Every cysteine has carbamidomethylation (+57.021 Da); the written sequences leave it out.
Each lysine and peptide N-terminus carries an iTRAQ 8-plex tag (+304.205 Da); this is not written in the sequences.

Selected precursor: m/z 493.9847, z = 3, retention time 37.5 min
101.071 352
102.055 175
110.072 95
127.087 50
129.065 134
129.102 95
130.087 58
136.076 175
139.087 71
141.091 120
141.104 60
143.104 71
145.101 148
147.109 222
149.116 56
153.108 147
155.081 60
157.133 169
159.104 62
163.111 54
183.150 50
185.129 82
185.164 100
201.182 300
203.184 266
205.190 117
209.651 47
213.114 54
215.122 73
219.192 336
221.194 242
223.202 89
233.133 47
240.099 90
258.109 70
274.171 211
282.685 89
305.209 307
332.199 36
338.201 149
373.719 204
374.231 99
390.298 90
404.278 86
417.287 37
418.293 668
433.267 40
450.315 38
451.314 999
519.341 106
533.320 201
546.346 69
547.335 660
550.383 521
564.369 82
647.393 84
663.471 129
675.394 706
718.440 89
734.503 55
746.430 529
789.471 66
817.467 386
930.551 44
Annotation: 101.07 [immonium Q]; 102.06 [immonium E]; 157.13 [int. AI-CO]; 185.13 [int. AI]; 258.11 [int. EQ]; 305.21 [tag ion]; 390.30 [a1]; 418.29 [b1]; 451.31 [y1]; 519.34 [a2]; 547.34 [b2]; 550.38 [y2]; 647.39 [a3]; 663.47 [y3]; 675.39 [b3]; 718.44 [a4]; 734.50 [y4]; 746.43 [b4]; 789.47 [a5]; 817.47 [b5]; 930.55 [b6]
Candidate peptides:
1. LEQAAIVK | 0.99
Modifications: only the fixed ones; Formula: C53[13C]14H118N16[15N]2O18; Theoretical neutral mass: 1478.9282 Da; Matched intensity: 57%; Protein: peptidylprolyl isomerase (FKBP5, A0A8C2PHW5); Position in protein: 272-279; Organism: Capra hircus; Order not fixed by the main ion series: none

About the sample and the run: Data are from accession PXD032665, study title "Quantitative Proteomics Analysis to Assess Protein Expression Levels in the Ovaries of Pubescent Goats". The material is from Capra hircus. The sample: strain: Anhui white goat; material: ovary; itraq mix: prepubertal and pubertal ovaries. The proteins had been digested by trypsin. Acquisition instrument: Q Exactive HF.